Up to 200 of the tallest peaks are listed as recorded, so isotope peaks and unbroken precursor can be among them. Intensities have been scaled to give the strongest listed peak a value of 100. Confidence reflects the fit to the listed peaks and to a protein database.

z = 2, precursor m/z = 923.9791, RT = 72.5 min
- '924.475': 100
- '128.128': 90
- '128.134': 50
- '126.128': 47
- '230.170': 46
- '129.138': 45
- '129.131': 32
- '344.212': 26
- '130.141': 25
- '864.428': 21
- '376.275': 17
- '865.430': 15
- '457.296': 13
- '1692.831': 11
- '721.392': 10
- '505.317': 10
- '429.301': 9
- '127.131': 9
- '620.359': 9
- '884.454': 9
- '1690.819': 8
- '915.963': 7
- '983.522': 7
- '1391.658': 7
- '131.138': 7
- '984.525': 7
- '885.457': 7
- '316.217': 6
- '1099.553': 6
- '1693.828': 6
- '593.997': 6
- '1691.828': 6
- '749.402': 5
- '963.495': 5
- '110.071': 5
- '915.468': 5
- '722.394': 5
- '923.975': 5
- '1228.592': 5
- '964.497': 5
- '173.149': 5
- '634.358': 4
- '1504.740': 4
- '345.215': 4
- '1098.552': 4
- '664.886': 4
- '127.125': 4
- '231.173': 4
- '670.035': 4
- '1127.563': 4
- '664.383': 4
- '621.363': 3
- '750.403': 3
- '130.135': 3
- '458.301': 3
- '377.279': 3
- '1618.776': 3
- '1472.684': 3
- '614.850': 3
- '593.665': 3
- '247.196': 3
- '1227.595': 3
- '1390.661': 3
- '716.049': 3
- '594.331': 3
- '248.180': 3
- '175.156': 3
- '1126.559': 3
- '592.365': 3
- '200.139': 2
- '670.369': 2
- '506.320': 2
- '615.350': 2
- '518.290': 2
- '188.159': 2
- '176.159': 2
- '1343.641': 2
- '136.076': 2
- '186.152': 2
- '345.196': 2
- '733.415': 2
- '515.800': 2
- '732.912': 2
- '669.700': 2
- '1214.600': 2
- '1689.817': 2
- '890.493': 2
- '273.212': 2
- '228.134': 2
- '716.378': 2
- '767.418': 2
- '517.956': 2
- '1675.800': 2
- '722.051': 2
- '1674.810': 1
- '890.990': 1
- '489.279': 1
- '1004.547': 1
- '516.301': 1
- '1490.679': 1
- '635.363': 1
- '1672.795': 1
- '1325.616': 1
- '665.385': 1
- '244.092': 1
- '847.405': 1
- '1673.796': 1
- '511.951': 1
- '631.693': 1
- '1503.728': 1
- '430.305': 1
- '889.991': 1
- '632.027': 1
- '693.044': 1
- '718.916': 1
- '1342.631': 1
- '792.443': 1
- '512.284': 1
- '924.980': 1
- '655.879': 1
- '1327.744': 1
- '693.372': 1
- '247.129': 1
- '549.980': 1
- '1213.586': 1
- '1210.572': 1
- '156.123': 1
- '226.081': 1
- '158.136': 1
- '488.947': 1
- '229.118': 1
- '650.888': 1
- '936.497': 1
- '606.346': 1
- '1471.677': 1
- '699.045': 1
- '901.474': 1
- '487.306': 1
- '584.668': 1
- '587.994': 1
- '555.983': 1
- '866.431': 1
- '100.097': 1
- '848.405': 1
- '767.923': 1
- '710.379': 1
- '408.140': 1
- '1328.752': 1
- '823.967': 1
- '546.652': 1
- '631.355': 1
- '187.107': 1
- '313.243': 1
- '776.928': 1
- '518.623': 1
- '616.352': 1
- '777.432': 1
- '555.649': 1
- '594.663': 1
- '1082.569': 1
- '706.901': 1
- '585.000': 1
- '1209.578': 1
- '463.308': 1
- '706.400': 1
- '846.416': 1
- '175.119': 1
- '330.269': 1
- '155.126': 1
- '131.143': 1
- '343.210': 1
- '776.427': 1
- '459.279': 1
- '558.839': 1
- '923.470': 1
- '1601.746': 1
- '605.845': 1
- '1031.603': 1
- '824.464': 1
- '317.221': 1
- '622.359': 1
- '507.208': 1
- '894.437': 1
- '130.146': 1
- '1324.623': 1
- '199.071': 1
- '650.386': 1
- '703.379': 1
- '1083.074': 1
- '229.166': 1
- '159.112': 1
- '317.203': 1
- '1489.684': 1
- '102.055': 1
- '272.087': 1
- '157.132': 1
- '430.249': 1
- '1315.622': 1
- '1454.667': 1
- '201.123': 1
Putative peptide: (+229.16)-NLYEDVYSEEK(+229.16), 0.99
Theoretical neutral mass: 1845.9402 Da
Share of listed intensity explained: 67%
Measured neutral mass: 1845.944 Da
Interpreted peaks: immonium E at 102.055; tag reporter at 126.128; tag reporter at 127.125; tag reporter at 127.131; tag reporter at 128.128; tag reporter at 128.134; tag reporter at 129.131; tag reporter at 129.138; tag reporter at 130.135; tag reporter at 130.141; tag reporter at 130.146; tag reporter at 131.138; tag reporter at 131.143; immonium Y at 136.076; tag ion at 230.170; tag ion M+1 at 231.173; a1 at 316.217; a1 M+1 at 317.221; b1 at 344.212; b1 M+1 at 345.215; y1 at 376.275; y1 M+1 at 377.279; int YED at 408.140; a2 at 429.301; a2 M+1 at 430.305; b2 at 457.296; b2 M+1 at 458.301; y2-H2O at 487.306; y2 at 505.317; y2 M+1 at 506.320; int YEDV at 507.208; a3 at 592.365; y3-H2O at 616.352; b3 at 620.359; b3 M+1 at 621.363; y3 at 634.358; y3 M+1 at 635.363; y4-H2O at 703.379; y4 at 721.392; y4 M+1 at 722.394; b4 at 749.402; b4 M+1 at 750.403; b5-H2O at 846.416; b5-NH3 at 847.405; b5-NH3 M+1 at 848.405; b5 at 864.428; b5 M+1 at 865.430; b5 M+2 at 866.431; y5 at 884.454; y5 M+1 at 885.457; p-NH3^2 at 915.468; p-NH3^2 M+1 at 915.963; p^2 at 923.975; b6 at 963.495; b6 M+1 at 964.497; y6 at 983.522; y6 M+1 at 984.525; y7 at 1098.552; b7 at 1126.559; b7 M+1 at 1127.563; y8-H2O at 1209.578; y8-NH3 at 1210.572; b8 at 1213.586; y8 at 1227.595; b9-H2O at 1324.623; b9-NH3 at 1325.616; b9 at 1342.631; y9 at 1390.661; b10 at 1471.677; y10 at 1503.728

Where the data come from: Taxon: Plasmodium falciparum. Proteolysis: trypsin.